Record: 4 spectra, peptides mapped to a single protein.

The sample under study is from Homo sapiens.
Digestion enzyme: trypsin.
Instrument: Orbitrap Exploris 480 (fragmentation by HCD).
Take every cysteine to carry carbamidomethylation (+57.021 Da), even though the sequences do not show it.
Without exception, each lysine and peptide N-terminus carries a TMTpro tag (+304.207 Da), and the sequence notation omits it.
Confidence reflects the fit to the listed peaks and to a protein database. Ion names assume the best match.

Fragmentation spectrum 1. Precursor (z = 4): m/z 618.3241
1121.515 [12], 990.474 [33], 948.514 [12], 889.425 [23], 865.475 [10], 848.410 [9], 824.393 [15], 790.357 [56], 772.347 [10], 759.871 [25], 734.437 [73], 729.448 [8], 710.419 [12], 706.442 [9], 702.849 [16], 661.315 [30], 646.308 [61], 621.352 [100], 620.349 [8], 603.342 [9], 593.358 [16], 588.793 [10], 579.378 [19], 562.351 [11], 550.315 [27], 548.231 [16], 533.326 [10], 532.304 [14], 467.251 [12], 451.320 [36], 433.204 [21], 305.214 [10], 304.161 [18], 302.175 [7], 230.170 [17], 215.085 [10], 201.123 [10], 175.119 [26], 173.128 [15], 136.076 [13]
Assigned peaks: y1 +K at 451.320, y2 +Q at 579.378, y3 +M at 710.419, b5(2+) at 467.251, b7(2+) +QD at 588.793, b8(2+) +D at 646.308, b9(2+) +L at 702.849, b10(2+) +N at 759.871, b11(2+) +E at 824.393, y2-NH3 at 562.351, whole tag at 305.214
Top hit: RIDEDQDDLNELMQK, 0.99
Probably mixed in: GTSALMTVELDEER (3+, m/z 618.99): y1 at 175.119, y2 at 304.161, y3 at 433.204, y4 at 548.231, b3 at 550.315, b4 at 621.352, y5 at 661.315, b5 at 734.437, y6 at 790.357, b6 at 865.475, y7 at 889.425, y8 at 990.474, y9 at 1121.515

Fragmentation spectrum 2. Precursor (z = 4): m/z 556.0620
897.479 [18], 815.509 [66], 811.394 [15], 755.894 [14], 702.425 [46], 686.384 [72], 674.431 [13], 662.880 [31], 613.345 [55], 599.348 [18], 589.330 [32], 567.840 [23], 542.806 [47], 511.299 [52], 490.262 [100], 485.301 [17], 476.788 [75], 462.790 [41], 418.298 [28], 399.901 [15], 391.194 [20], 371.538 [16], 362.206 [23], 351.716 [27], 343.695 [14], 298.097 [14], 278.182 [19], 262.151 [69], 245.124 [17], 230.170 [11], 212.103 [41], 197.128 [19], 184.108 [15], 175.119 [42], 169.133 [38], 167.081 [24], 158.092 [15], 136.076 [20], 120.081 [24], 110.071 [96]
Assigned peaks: y1 +R at 175.119, y2 +S at 262.151, y3 +E at 391.194, y4 +V at 490.262, y5 +V at 589.330, y6 +P at 686.384, y6(2+) at 343.695, y8 +PN at 897.479, b1 +L at 418.298, b2(2+) +H at 278.182, b3 +F at 702.425, b3(2+) at 351.716, b4 +I at 815.509, b5(2+) +H at 476.788, b6(3+) +C at 371.538, b7(2+) +L at 613.345, b8(2+) +V at 662.880, y1-NH3 at 158.092, y2-NH3 at 245.124, a3 at 674.431, internal VP-CO at 169.133, internal PN-CO at 184.108, internal VP at 197.128, internal PN at 212.103, internal HC at 298.097, imm(H) at 110.071, imm(F) at 120.081
Top hit: LHFIHCLVPNPVVESR, 0.99

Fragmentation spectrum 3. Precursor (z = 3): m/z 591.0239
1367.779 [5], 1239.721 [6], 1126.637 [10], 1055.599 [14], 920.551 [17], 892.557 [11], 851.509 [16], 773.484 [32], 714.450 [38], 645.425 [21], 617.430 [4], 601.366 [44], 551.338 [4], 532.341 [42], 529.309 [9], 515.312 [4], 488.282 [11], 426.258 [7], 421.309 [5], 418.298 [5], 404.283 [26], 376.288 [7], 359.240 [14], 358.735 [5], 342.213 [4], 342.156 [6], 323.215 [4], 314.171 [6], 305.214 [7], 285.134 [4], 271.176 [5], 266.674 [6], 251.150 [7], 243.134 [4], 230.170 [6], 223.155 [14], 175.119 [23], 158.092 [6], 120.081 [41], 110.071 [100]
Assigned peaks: y1 +R at 175.119, y3 +AL at 359.240, y4 +E at 488.282, y5 +L at 601.366, y6 +I at 714.450, y7 +H at 851.509, y7(2+) at 426.258, y9 +GF at 1055.599, y10 +A at 1126.637, y11 +L at 1239.721, y12 +Q at 1367.779, b1 +V at 404.283, b2 +Q at 532.341, b3 +L at 645.425, b5 +AG at 773.484, b6 +F at 920.551, b7(2+) +H at 529.309, y1-NH3 at 158.092, y2-NH3 at 271.176, y3-NH3 at 342.213, b2-NH3 at 515.312, a1 at 376.288, a3 at 617.430, a6 at 892.557, internal HI-CO at 223.155, internal LE at 243.134, internal HI at 251.150, internal FH at 285.134, internal LEA at 314.171, internal GFH at 342.156, imm(H) at 110.071, imm(F) at 120.081, whole tag at 305.214
Top hit: VQLAGFHILEALR, 0.99

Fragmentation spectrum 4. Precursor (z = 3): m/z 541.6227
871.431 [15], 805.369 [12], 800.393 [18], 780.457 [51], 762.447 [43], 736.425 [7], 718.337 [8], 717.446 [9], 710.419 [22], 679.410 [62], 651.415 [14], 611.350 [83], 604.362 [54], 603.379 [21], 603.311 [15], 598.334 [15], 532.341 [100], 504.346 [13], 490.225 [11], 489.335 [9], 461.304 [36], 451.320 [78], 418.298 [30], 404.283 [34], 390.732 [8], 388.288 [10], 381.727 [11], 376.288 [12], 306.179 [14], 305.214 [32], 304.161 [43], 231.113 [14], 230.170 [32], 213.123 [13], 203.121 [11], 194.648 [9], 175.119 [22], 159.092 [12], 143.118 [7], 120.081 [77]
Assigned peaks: y1 +R at 175.119, y2 +E at 304.161, y4 +AD at 490.225, y5 +L at 603.311, y6 +D at 718.337, y7 +S at 805.369, b1 +I at 418.298, b2 +A at 489.335, b3 +D at 604.362, b4 +L at 717.446, whole tag at 305.214
Top hit: IADLTSDLADER, 0.99

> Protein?
Unconventional myosin-XVIIIb (MYO18B, Q8IUG5).